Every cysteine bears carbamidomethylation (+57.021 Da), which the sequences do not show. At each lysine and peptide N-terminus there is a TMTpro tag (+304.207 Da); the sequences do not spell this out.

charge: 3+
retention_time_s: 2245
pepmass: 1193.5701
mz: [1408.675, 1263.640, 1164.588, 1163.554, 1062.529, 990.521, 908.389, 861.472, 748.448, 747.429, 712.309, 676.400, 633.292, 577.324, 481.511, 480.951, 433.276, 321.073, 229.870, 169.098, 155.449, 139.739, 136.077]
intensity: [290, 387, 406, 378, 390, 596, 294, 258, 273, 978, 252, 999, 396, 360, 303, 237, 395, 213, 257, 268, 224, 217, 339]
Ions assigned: y6 (633.29); y11 (1062.53); y12 +T (1163.55); y15 +SSA (1408.68); b1 +Q (433.28); b3 +SG (577.32); b4 +V (676.40); b5 +A (747.43); b6 +N (861.47); b7 +E (990.52); PA internal (169.10); imm(Y) (136.08)
Proposed peptide: QSGVANEGTDTGYLPASSMSSATSGTALSQEGGR, 0.90
Formula: C139[13C]7H237N41[15N]2O59S
Monoisotopic mass: 3577.6763 Da
Share of listed intensity explained: 65%
Bond coverage: 10 of 33
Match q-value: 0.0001
Taxon: Mus musculus
Measured neutral mass: 3577.688 Da
Residues whose order the peaks leave open: S2-G3, G8-M19, S20-A22, S24-L28, S29-R34

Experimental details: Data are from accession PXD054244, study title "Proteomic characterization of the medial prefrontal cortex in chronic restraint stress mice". Organism of origin: Mus musculus. Protease: trypsin. Instrument of acquisition: Orbitrap Fusion Lumos.